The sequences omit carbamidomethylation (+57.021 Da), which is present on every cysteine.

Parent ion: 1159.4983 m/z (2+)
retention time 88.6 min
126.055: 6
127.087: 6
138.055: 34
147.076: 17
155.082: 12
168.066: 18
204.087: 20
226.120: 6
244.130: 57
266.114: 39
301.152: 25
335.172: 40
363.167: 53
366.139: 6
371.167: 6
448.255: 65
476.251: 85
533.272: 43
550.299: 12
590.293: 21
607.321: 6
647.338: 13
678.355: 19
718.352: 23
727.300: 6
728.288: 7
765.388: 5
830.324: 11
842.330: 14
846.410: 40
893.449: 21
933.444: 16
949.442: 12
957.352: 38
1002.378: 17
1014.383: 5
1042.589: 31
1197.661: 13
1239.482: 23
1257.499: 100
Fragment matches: 127.087 (internal GP-28); 147.076 (y1); 155.082 (internal GP); 226.120 (y2-18); 244.130 (y2); 266.114 (b3); 301.152 (y3); 335.172 (a4); 363.167 (b4); 371.167 (internal GGQQ); 448.255 (a5); 476.251 (b5); 533.272 (b6); 550.299 (internal PPLGGQ); 590.293 (b7); 718.352 (b8); 830.324 (y8); 846.410 (b9); 933.444 (b10); 1002.378 (y10); 1239.482 (y13-18); 1257.499 (y13)
Candidate peptides:
1. [Gln->pyro-Glu]-QGPPLGGQQSQPSAGDGNQDDGPQ (0.99)
Modifications: cyclisation to pyroglutamate on the N-terminus
Calculated monoisotopic mass: 2316.9843 Da
Error: -1.0 ppm
Measured neutral mass: 2316.982 Da

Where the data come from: The sample under study is from Homo sapiens. Sample conditions: material: stimulated saliva; extract: LysC and trypsin digest; method: nano-LC C18 reversed phase, Q Exactive HF, top12 DDA HCD. Precursors were fragmented using HCD.